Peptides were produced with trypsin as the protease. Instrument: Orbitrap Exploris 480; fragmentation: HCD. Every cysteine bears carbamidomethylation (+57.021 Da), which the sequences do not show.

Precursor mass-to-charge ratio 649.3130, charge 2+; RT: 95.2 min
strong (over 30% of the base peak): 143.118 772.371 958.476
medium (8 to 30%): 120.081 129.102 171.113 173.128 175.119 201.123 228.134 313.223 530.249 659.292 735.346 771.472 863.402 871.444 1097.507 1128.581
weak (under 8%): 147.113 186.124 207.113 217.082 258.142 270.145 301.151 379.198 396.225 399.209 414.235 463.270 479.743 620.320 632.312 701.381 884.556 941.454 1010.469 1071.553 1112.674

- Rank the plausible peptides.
  #1 SLSFQDMNLSR | 99%

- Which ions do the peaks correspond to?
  {"120.081": "imm F", "173.128": "a2", "175.119": "y1", "201.123": "b2", "270.145": "b3-H2O", "620.320": "y5", "735.346": "y6", "863.402": "y7", "1010.469": "y8", "1097.507": "y9"}

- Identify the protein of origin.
  Probable ATP-dependent RNA helicase DDX27 (Ddx27, Q921N6), residues 183 to 193.

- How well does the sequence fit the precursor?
  The theoretical m/z is 649.3139, which gives an error of -1.4 ppm.